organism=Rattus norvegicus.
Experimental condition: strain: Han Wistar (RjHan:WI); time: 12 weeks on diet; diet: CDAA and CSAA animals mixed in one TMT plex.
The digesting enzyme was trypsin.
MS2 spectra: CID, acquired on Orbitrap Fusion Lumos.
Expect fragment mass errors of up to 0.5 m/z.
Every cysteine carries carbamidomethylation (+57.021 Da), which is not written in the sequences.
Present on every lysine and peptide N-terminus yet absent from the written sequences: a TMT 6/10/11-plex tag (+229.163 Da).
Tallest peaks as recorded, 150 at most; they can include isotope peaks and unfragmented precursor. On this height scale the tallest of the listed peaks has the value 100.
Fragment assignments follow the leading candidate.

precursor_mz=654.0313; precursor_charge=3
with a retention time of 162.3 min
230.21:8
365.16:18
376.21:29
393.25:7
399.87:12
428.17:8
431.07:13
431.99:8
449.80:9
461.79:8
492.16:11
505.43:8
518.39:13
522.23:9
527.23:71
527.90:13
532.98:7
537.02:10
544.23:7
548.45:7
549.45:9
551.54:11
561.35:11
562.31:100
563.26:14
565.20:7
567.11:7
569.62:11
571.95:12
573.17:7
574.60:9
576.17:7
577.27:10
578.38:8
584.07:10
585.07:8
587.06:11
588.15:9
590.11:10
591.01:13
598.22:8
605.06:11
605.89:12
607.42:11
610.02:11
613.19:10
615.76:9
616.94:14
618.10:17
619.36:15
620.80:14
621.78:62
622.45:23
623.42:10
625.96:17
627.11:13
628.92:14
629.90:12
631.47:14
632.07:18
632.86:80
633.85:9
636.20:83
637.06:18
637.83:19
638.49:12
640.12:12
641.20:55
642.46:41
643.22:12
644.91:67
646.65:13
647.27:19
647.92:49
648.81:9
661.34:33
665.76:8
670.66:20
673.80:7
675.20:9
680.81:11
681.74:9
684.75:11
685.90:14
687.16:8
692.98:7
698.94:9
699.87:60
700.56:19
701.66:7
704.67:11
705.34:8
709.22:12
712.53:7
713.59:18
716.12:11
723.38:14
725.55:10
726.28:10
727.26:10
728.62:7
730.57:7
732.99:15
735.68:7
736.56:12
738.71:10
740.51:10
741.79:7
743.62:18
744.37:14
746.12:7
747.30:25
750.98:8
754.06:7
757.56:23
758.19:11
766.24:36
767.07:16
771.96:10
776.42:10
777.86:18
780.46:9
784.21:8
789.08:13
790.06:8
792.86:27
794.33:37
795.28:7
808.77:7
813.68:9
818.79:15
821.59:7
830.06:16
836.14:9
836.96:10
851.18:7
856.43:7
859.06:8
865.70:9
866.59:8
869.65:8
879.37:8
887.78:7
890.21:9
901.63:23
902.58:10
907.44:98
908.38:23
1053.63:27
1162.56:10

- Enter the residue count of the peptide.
  14 residues.

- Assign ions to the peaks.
  376.21 y_1, 562.31 y_2, 661.34 y_3, 428.17 y_5 2+, 1053.63 y_7, 527.23 y_7 2+, 584.07 y_8 2+, 619.36 y_9 2+, 565.20 b_3, 636.20 b_4, 723.38 b_5, 794.33 b_6, 907.44 b_7, 1162.56 b_10, 699.87 b_12 2+, 780.46 y_4-H2O, 705.34 b_5-H2O, 792.86 b_13 2+ or y_13 2+, 647.92 prec-H2O 3+, 563.26 y_2 13C, 637.06 b_4 13C, 795.28 b_6 13C, 908.38 b_7 13C

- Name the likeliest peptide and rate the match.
  1. FGMASAIPTGHVWK (confident)

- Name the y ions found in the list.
  y1, y2, y3, y5, y7, y8 and y9.

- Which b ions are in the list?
  b3, b4, b5, b6, b7, b10 and b12.